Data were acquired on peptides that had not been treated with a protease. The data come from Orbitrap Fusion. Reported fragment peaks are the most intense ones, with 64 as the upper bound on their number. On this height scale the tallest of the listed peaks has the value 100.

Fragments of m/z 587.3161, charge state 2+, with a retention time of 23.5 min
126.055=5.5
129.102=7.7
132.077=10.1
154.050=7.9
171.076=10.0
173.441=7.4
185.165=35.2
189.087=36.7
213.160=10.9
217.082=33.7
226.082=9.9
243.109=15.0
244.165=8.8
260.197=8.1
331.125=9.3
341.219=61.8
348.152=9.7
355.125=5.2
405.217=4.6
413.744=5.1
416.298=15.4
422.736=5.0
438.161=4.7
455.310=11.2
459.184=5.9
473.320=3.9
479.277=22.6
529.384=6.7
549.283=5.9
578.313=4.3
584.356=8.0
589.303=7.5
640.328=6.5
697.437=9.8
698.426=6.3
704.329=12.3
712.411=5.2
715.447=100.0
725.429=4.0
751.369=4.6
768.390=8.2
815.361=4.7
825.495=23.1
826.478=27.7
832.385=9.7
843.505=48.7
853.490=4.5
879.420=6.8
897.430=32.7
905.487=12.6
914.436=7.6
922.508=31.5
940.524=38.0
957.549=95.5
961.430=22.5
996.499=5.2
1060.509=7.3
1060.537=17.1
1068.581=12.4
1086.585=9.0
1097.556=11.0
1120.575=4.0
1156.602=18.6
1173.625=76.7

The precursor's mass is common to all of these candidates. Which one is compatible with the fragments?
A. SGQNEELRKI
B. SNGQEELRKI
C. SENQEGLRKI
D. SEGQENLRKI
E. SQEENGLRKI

C fits best. Looking at matched b and y ions, we get 5 for A, 5 for B, 12 for C, 8 for D and 5 for E.

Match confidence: 99%
Ions assigned: a2 = 189.09, b2 = 217.08, int NQ = 243.11, y2 = 260.20, b3 = 331.13, y7-17^2 = 413.74, y3 = 416.30, int GLRK = 455.31, b4 = 459.18, y8^2 = 479.28, y4 = 529.38, p-18^2 = 578.31, y6-18 = 697.44, y6-17 = 698.43, y6 = 715.45, y7-18 = 825.50, y7-17 = 826.48, y7 = 843.51, b8 = 914.44, y8-17 = 940.52, y8 = 957.55, y9-18 = 1068.58, y9 = 1086.59, p = 1173.63